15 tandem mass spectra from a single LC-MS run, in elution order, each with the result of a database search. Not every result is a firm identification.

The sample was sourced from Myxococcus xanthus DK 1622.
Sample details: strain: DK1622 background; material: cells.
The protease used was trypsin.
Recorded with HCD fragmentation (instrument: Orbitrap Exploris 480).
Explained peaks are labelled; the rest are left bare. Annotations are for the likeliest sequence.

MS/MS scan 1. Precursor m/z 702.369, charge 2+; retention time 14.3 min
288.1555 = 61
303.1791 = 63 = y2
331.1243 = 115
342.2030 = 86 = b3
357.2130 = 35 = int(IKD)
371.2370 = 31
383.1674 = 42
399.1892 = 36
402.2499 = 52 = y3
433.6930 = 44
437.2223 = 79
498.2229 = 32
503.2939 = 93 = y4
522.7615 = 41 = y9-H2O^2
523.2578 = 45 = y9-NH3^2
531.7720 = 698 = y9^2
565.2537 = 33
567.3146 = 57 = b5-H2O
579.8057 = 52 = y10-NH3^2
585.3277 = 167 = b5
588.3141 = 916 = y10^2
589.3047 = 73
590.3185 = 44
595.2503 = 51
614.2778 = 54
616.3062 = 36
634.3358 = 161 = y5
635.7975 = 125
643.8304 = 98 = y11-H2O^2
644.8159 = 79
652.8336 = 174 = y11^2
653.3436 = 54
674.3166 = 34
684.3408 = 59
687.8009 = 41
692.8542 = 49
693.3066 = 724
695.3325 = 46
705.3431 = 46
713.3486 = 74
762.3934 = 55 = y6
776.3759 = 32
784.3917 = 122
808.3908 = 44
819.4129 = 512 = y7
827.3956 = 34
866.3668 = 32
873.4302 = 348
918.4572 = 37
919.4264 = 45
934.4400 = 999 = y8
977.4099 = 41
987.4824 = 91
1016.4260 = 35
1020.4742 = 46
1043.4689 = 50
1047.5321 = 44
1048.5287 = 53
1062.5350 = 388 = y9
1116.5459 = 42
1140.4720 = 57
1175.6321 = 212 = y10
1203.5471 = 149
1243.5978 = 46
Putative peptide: VEIKDGQMTVQR, very high, 99%
Mods: none; Monoisotopic mass: 1402.7238 Da; Backbone bonds with an ion: 10 of 11; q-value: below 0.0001; Taxon: Myxococcus xanthus

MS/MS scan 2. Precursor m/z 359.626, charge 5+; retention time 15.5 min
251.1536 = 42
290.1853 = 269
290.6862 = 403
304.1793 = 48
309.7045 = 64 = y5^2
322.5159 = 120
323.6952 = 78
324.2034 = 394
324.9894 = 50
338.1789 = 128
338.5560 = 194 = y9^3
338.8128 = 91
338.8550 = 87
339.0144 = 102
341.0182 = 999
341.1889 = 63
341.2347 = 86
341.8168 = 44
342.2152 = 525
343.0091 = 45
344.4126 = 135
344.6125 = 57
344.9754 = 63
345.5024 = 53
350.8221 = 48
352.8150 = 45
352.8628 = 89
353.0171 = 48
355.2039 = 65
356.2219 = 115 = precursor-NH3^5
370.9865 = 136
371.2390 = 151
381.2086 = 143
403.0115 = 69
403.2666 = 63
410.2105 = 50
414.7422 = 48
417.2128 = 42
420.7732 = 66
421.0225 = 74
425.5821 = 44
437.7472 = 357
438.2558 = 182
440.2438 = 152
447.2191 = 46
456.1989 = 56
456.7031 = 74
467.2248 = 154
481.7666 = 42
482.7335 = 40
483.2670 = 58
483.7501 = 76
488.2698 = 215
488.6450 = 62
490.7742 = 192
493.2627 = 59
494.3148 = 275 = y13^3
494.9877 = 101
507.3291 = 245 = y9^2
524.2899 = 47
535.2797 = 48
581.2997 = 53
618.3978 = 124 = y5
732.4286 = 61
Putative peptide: NAKPEKIPGLKPVFKK, low, 60%; or other, low, 40%

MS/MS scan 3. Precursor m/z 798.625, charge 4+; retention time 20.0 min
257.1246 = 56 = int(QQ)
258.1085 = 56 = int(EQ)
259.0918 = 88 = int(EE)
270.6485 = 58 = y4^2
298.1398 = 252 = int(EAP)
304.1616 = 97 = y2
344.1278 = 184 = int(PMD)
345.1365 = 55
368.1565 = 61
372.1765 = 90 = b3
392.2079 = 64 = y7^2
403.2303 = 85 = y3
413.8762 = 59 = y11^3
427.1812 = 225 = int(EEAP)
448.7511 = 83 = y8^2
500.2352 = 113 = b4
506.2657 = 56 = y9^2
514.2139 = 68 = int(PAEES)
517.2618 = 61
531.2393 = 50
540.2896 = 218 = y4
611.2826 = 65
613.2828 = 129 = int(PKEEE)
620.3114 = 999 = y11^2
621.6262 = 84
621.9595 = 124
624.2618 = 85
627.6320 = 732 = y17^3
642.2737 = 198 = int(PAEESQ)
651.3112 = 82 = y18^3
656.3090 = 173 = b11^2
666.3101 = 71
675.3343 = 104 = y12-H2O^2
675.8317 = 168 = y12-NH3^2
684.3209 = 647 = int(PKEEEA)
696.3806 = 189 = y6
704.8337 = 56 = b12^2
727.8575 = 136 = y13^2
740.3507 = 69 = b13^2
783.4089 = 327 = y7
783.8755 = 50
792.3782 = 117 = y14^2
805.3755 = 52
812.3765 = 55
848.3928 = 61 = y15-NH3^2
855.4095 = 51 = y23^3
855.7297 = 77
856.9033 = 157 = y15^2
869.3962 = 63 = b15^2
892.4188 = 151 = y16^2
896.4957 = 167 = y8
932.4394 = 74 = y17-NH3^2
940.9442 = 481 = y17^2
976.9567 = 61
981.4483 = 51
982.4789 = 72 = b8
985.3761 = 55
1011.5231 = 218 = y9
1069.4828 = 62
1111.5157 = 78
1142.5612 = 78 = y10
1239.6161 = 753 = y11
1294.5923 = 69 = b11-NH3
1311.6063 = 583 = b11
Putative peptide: LEEQQPKEEEAPAEESQPMDLSGVHVER, very high, 99%
Mods: none; Monoisotopic mass: 3190.4725 Da; Backbone bonds with an ion: 19 of 27; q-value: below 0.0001; Taxon: Myxococcus xanthus

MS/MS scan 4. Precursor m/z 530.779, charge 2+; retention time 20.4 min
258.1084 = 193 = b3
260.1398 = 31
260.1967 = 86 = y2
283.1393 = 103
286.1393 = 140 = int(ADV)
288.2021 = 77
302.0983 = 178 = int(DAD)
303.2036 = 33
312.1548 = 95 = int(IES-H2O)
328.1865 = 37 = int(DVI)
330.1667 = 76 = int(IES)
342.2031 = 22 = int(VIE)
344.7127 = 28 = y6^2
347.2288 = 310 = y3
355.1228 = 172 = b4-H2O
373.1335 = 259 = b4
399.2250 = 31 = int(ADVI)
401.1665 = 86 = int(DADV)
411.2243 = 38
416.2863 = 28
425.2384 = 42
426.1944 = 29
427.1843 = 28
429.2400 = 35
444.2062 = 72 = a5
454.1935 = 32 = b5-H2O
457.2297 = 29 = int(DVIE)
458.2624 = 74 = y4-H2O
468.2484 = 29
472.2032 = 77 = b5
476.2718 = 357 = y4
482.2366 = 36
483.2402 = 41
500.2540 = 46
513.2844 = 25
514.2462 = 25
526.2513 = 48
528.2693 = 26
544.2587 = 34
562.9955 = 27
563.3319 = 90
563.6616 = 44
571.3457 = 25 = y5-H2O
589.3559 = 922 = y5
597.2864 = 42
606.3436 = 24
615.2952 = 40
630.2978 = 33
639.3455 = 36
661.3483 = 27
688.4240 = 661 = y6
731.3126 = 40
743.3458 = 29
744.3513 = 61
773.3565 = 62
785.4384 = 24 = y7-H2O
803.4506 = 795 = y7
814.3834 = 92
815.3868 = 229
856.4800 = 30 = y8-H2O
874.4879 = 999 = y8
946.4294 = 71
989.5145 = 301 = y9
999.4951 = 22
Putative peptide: ADADVIESIK, low, 50%; or ADADVLESIK, low, 50%

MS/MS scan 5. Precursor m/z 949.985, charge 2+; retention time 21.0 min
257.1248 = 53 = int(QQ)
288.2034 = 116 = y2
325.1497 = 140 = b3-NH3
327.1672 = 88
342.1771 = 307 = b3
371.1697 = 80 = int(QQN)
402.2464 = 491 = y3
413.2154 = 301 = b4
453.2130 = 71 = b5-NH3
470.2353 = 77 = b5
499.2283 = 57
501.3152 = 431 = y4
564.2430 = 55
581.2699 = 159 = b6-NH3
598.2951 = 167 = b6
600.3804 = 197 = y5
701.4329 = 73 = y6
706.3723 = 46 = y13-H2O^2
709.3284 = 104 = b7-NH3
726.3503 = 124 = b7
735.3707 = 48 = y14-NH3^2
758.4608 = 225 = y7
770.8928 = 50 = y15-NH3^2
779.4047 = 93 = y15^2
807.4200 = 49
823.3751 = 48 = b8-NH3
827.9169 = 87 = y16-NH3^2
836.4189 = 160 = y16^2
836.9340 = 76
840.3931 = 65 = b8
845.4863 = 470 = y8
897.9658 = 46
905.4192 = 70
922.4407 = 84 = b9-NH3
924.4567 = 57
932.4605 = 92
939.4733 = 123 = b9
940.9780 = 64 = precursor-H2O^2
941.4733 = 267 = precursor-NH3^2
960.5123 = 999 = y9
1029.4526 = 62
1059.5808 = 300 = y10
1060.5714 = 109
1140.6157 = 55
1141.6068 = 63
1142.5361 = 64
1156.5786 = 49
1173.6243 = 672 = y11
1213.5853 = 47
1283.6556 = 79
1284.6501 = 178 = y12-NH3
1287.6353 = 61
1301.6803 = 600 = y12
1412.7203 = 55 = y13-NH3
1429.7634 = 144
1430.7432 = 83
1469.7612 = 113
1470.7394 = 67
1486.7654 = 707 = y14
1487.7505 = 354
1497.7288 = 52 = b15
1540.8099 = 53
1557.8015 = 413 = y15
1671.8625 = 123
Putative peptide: NLNAGQQNVDSGTVVNLR, very high, 99%
Mods: none; Monoisotopic mass: 1897.9606 Da; Backbone bonds with an ion: 15 of 17; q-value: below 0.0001; Taxon: Myxococcus xanthus

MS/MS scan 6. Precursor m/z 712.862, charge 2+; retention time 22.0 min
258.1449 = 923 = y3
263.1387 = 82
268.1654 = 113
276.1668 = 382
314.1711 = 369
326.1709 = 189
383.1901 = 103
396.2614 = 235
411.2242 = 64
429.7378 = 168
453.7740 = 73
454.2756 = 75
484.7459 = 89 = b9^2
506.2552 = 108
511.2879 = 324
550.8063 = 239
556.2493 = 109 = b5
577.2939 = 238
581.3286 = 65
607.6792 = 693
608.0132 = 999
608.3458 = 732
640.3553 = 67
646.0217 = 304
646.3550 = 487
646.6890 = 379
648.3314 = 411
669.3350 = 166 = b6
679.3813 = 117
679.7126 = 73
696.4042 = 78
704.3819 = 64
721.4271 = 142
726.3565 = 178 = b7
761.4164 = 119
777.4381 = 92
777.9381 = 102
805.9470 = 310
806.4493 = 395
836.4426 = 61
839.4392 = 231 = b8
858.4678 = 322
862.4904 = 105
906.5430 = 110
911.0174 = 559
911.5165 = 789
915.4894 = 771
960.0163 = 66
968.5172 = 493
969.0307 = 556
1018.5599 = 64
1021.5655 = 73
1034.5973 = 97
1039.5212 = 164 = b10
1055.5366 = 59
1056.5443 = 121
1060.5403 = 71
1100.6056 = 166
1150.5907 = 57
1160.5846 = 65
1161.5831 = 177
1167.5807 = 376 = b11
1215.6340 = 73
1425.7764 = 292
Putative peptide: FAHEALGIEAQPAA, high, 90%
Mods: none; Monoisotopic mass: 1423.7096 Da; Backbone bonds with an ion: 7 of 13; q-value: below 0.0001; Taxon: Myxococcus xanthus
Probably co-isolated: VVDPLGKPLDGKGPIAATETR, 3+, precursor 712.07. Ions: 276.1668 is y2; 314.1711 is b3; 411.2242 is b4; 506.2552 is y4; 577.2939 is y5; 581.3286 is b6; 648.3314 is y6; 761.4164 is y7; 858.4678 is y8; 915.4894 is y9; 1100.6056 is y11; 1215.6340 is y12; 1425.7764 is y14

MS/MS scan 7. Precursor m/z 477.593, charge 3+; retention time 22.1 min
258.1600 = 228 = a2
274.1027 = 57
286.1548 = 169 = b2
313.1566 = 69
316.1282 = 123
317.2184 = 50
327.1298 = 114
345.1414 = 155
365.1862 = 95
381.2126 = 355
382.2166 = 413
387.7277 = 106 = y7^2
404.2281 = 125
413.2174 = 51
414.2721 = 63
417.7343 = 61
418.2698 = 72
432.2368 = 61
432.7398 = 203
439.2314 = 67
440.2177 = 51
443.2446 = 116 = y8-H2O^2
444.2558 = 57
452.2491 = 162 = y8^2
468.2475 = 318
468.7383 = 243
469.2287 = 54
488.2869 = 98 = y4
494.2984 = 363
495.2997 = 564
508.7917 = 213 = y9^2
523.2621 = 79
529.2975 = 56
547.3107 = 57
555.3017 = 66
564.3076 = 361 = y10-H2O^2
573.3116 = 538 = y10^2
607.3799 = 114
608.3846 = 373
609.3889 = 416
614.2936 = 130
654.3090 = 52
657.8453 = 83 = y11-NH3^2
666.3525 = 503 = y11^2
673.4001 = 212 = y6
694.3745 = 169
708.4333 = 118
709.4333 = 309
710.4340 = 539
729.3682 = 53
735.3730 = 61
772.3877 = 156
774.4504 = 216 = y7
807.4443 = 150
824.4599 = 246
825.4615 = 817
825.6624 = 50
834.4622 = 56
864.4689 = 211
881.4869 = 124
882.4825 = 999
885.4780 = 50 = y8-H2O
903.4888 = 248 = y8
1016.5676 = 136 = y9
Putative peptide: VWELETGKELAR, very high, 99%
Mods: none; Monoisotopic mass: 1429.7565 Da; Backbone bonds with an ion: 7 of 11; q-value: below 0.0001; Taxon: Myxococcus xanthus
Probably co-isolated: AGDTILFSK, 2+, precursor 476.26. Ions: 345.1414 is b4; 381.2126 is y3; 494.2984 is y4; 607.3799 is y5; 708.4333 is y6

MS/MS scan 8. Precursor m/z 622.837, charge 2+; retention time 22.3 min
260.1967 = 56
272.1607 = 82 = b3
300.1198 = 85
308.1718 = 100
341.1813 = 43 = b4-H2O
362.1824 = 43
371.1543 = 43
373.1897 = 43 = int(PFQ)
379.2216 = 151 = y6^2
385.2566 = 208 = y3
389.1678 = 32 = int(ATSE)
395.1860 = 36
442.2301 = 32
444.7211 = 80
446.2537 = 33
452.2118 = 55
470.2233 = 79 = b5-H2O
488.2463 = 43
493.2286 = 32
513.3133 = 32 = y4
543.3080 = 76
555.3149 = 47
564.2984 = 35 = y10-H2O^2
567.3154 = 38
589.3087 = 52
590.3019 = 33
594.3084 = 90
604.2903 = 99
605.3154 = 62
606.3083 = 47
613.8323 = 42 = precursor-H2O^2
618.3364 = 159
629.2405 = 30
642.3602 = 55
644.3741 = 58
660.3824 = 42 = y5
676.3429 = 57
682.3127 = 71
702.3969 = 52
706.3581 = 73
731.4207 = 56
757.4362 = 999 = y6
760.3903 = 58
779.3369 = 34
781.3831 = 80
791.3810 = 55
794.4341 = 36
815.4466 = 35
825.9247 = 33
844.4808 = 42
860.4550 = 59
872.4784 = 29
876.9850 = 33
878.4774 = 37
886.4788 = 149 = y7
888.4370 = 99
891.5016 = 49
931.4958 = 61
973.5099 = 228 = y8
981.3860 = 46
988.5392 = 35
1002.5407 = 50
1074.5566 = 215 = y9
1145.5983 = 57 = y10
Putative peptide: VATSEPFQPLR, very high, 99%
Mods: none; Monoisotopic mass: 1243.6561 Da; Backbone bonds with an ion: 8 of 10; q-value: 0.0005; Taxon: Myxococcus xanthus

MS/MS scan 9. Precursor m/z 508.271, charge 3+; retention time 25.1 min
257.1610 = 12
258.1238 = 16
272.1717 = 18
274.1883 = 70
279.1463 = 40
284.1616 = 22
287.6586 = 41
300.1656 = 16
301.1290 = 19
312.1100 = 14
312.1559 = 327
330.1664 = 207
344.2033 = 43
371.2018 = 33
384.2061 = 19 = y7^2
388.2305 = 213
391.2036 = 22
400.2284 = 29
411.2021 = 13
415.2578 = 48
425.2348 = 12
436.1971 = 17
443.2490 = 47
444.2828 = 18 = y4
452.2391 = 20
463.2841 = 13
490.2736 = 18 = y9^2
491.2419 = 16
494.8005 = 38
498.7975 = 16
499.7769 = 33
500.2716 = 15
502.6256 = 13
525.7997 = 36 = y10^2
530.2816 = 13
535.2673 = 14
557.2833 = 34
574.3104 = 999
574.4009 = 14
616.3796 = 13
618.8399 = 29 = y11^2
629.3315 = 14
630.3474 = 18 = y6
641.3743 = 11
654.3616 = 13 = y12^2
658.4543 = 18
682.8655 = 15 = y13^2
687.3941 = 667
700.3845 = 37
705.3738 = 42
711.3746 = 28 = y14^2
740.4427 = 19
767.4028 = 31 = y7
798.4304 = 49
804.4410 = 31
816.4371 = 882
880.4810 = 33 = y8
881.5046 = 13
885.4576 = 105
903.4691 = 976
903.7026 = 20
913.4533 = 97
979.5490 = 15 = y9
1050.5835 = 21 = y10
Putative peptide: TGGAWAVIHADSLPK, high, 90%
Mods: none; Monoisotopic mass: 1521.7940 Da; Backbone bonds with an ion: 10 of 14; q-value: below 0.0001; Taxon: Myxococcus xanthus
Probably co-isolated: LVVGLVGM[Oxidation]GR, 2+, precursor 508.80. Ions: 436.1971 is y4; 535.2673 is y5; 705.3738 is y7; 804.4410 is y8

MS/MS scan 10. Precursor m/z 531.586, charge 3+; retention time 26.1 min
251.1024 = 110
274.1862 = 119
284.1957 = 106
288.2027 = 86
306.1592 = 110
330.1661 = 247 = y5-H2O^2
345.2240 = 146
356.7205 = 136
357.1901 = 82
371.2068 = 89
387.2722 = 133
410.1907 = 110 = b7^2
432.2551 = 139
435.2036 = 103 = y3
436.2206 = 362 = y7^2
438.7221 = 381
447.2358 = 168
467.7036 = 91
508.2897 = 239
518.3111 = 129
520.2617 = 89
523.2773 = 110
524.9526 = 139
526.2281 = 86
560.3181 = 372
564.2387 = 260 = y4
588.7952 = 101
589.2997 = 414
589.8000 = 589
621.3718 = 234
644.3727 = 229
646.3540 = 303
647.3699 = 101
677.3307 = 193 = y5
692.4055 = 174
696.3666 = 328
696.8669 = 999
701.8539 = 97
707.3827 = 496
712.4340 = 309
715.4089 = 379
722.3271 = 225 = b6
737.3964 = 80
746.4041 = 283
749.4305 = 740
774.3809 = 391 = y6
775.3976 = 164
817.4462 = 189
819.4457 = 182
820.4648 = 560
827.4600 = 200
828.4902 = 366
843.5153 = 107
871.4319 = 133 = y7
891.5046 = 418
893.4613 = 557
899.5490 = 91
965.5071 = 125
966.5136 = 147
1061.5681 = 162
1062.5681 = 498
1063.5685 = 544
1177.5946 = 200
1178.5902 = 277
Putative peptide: SDPHWVPPLEMER, high, 90%
Mods: none; Monoisotopic mass: 1591.7453 Da; Backbone bonds with an ion: 5 of 12; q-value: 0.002; Taxon: Myxococcus xanthus

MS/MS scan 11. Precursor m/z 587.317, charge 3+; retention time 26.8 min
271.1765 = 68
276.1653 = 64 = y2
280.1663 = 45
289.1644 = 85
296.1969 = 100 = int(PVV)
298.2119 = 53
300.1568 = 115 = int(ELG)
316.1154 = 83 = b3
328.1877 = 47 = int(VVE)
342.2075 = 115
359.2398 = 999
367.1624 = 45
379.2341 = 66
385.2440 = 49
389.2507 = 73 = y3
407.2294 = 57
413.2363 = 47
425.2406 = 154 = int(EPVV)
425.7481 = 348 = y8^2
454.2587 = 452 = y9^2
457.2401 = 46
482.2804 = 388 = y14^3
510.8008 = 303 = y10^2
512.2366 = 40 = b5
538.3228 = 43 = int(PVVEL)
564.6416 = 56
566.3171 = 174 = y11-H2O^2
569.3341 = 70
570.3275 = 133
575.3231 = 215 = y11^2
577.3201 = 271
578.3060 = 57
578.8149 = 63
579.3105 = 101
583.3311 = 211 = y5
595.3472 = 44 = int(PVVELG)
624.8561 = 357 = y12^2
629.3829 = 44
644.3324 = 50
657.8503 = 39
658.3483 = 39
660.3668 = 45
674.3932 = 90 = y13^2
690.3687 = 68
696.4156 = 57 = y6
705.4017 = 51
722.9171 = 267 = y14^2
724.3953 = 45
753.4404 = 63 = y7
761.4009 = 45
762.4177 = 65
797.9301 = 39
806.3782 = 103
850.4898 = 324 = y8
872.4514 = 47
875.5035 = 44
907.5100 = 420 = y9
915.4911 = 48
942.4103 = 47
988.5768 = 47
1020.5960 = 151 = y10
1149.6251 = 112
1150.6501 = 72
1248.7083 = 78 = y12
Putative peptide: ADEPVVELGPGLGHLTR, very high, 99%
Mods: none; Monoisotopic mass: 1758.9264 Da; Backbone bonds with an ion: 12 of 16; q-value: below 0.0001; Taxon: Myxococcus xanthus

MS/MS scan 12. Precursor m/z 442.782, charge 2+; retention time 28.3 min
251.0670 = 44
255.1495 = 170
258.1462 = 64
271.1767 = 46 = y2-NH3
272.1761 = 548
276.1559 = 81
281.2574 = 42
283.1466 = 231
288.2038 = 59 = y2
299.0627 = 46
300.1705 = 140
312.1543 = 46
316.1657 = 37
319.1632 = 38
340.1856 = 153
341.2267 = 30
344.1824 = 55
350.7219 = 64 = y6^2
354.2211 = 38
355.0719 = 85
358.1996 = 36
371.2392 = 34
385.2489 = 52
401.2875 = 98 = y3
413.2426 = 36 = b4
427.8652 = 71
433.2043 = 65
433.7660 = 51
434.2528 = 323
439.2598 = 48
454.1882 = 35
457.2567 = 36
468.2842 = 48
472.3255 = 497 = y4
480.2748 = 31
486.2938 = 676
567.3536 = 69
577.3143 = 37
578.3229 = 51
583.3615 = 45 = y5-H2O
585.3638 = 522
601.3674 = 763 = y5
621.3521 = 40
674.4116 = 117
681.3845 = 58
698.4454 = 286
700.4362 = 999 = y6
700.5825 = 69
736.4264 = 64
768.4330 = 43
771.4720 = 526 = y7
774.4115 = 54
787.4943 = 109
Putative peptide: LAVEALLR, very high, 99%
Mods: none; Monoisotopic mass: 883.5491 Da; Backbone bonds with an ion: 6 of 7; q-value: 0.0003; Taxon: Myxococcus xanthus

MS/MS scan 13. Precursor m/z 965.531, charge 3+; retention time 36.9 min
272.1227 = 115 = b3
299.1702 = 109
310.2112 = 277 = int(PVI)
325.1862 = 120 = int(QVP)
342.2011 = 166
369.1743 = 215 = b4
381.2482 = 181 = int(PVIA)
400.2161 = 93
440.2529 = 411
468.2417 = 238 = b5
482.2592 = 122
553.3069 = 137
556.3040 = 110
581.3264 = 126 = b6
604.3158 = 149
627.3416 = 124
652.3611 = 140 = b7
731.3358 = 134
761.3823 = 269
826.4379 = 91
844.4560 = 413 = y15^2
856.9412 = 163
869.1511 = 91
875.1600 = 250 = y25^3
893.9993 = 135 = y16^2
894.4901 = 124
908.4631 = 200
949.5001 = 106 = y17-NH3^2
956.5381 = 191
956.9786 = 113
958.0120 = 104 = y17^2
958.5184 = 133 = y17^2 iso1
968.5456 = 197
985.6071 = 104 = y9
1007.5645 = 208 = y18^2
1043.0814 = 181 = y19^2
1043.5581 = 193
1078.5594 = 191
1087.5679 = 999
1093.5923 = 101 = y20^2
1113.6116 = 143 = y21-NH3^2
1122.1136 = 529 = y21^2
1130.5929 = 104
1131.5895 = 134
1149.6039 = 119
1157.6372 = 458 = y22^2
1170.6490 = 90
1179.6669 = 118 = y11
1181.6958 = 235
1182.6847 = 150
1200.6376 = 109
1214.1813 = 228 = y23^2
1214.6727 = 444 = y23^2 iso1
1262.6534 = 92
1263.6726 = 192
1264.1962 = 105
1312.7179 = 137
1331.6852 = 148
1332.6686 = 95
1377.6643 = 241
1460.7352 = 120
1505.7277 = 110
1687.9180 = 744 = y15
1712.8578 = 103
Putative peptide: GDVPVIAGTAVQVPTFYGHGLTLNVQLK, high, 90%
Mods: none; Monoisotopic mass: 2893.5702 Da; Backbone bonds with an ion: 13 of 27; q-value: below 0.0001; Taxon: Myxococcus xanthus
Probably co-isolated: LNATAEMIPVTWPQFGR, 2+, precursor 965.99. Ions: 299.1702 is b3; 400.2161 is b4; 604.3158 is y5; 731.3358 is b7; 1087.5679 is y9; 1331.6852 is y11; 1460.7352 is y12

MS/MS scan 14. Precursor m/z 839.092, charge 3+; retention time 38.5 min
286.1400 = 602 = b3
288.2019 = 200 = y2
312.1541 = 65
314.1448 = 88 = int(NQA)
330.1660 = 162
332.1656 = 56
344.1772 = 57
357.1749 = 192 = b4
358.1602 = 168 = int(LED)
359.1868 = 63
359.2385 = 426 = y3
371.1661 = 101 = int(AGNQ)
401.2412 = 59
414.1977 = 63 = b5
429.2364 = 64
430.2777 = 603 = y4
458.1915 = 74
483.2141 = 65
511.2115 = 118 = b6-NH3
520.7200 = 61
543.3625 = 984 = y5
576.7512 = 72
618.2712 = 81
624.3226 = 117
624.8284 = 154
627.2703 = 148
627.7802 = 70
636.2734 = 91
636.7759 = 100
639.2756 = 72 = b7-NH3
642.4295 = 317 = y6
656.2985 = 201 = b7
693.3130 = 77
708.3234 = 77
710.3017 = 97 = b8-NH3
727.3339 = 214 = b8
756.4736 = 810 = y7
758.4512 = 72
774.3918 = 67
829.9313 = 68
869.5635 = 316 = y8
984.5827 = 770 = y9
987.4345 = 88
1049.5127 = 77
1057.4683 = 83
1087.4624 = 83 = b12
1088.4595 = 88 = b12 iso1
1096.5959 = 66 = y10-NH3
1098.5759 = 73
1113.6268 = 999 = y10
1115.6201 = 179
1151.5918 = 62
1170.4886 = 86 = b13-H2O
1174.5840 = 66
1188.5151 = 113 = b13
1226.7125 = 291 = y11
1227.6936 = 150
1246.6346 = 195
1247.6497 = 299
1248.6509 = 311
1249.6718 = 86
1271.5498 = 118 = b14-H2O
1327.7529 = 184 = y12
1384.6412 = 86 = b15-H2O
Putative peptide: DVAAGNQASGDTTTLEDLNVLAALR, very high, 99%
Mods: none; Monoisotopic mass: 2514.2562 Da; Backbone bonds with an ion: 17 of 24; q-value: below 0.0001; Taxon: Myxococcus xanthus

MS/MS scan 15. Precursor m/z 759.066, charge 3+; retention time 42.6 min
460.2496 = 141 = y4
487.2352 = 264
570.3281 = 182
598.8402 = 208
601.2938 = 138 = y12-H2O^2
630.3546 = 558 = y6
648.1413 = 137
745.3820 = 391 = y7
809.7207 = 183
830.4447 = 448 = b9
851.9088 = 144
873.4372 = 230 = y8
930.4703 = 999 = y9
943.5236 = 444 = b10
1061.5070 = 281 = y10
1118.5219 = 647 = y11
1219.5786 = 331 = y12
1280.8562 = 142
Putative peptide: AYGPASLAVILTGMGQDGLEGVR, high, 90%
Mods: none; Monoisotopic mass: 2274.1678 Da; Backbone bonds with an ion: 10 of 22; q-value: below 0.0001; Taxon: Myxococcus xanthus